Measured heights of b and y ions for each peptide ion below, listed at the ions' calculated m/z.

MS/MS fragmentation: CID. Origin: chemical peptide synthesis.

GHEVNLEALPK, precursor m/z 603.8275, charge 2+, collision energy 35
195.0876 27 b2
244.1656 32 y2
324.1302 32 b3
325.6665 2 b6 2+
357.2496 8 y3
423.1987 15 b4
428.2867 18 y4
537.2416 5 b5
557.3293 12 y5
575.3168 12 y10 2+
650.3256 8 b6
670.4134 10 y6
779.3682 15 b7
784.4564 43 y7
850.4053 15 b8
883.5247 65 y8
963.4894 73 b9
1012.5673 100 y9

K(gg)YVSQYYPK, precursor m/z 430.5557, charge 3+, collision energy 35
136.0744 5 immonium Y
147.1128 2 y1
244.1656 16 y2
253.1421 12 b3 2+
285.6497 17 y4 2+
296.6581 12 b4 2+
349.6790 21 y5 2+
360.6874 20 b5 2+
393.1951 58 y6 2+
406.2085 64 b2
407.2289 42 y3
442.2191 12 b6 2+
442.7292 26 y7 2+
505.2769 43 b3
523.7507 41 b7 2+
524.2609 26 y8 2+
570.2922 100 y4
572.2771 8 b8 2+
592.3090 14 b4
698.3508 14 y5
720.3675 13 b5
785.3828 25 y6
883.4308 3 b6
884.4512 2 y7

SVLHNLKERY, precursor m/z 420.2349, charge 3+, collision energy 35
187.1077 6 b2
411.7271 2 y6 2+
467.2249 2 y3
480.2565 20 y7 2+
536.7985 100 y8 2+
586.3328 1 y9 2+
822.4468 2 y6

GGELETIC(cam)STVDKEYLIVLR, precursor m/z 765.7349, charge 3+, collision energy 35
244.0928 11 b3
357.1768 11 b4
387.2714 12 y3
388.7551 3 y6 2+
453.2764 1 y7 2+
486.2195 9 b5
500.3555 29 y4
517.3239 7 y8 2+
574.8373 11 y9 2+
587.2672 9 b6
613.4396 32 y5
624.3715 9 y10 2+
674.8954 16 y11 2+
695.8296 5 b13 2+
700.3512 12 b7
718.4114 25 y12 2+
776.5029 26 y6
798.4267 42 y13 2+
841.8825 32 b15 2+
854.9688 41 y14 2+
860.3818 4 b8
898.4246 28 b16 2+
905.5455 100 y7
947.4139 3 b9
954.9666 11 b17 2+
970.0139 84 y16 2+
1004.5008 7 b18 2+
1026.5559 63 y17 2+
1033.6405 3 y8
1048.4615 4 b10
1061.0428 3 b19 2+
1147.5299 1 b11
1148.6674 1 y9
1262.5569 4 b12
1390.6519 1 b13

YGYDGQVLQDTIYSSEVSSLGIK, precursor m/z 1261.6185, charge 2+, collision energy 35
430.3024 2 y4
499.1823 6 b4
517.3344 5 y5
556.2038 1 b5
585.3060 2 y11 2+
604.3665 16 y6
641.8481 2 y12 2+
684.2624 5 b6
703.4349 8 y7
783.3308 11 b7
832.4775 9 y8
896.4149 12 b8
919.5095 21 y9
1006.5415 58 y10
1012.5309 5 y19 2+
1024.4734 12 b9
1139.5004 17 b10
1151.5760 7 y21 2+
1169.6049 100 y11
1180.0868 1 y22 2+
1240.5481 5 b11
1282.6890 21 y12
1353.6321 17 b12
1383.7366 38 y13
1498.7635 60 y14
1516.6954 11 b13
1603.7275 5 b14
1626.8221 53 y15
1690.7595 2 b15
1739.9061 69 y16
1819.8021 3 b16
1838.9746 23 y17
1918.8705 7 b17
1967.0332 2 y18

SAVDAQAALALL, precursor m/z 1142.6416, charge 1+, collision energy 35
572.2675 1 b6
643.3046 2 b7
699.4399 4 y7
714.3417 5 b8
770.4771 4 y8
827.4258 19 b9
898.4629 60 b10
1011.5469 100 b11

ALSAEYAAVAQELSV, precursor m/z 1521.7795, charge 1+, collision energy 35
575.3035 11 y5
635.3035 2 b6
646.3406 5 y6
706.3406 3 b7
745.4091 16 y7
777.3777 14 b8
816.4462 11 y8
876.4462 54 b9
887.4833 2 y9
947.4833 30 b10
1050.5466 3 y10
1075.5419 24 b11
1179.5892 2 y11
1204.5845 91 b12
1317.6685 100 b13
1337.6583 3 y13
1404.7006 77 b14
1450.7424 4 y14

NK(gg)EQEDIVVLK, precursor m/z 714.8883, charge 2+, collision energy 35
260.1969 18 y2
357.1881 38 b2
359.2653 30 y3
372.1696 3 b5 2+
458.3337 21 y4
472.2766 1 y8 2+
486.2307 21 b3
535.7593 5 b8 2+
571.4178 22 y5
585.2935 6 b9 2+
614.2892 5 b4
641.8355 3 b10 2+
657.8668 90 y10 2+
686.4447 30 y6
743.3318 4 b5
815.4873 26 y7
858.3588 11 b6
943.5459 48 y8
971.4429 11 b7
1070.5112 22 b8
1072.5885 100 y9
1169.5797 25 b9
1282.6637 12 b10

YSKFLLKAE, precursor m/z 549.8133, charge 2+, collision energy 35
219.0975 24 y2
251.1026 8 b2
347.1925 37 y3
379.1976 16 b3
424.7657 75 y7 2+
440.7682 10 b7 2+
460.2766 55 y4
468.2816 45 y8 2+
476.2867 67 b8 2+
526.2660 31 b4
573.3607 55 y5
639.3501 24 b5
720.4291 100 y6
752.4341 61 b6
848.5240 24 y7
880.5291 37 b7
935.5560 8 y8
951.5662 10 b8

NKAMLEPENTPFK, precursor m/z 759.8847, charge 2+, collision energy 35
294.1812 1 y2
314.1823 14 b3
391.2340 10 y3
445.2228 25 b4
492.2816 4 y4
558.3068 26 b5
606.3246 5 y5
613.2977 6 b11 2+
686.8319 2 b12 2+
687.3494 64 b6
702.8632 20 y12 2+
735.3672 2 y6
832.4199 100 y7
913.4448 4 b8
961.4625 37 y8
1027.4877 3 b9
1074.5466 37 y9
1128.5354 12 b10
1205.5870 44 y10
1276.6241 5 y11
1372.6566 2 b12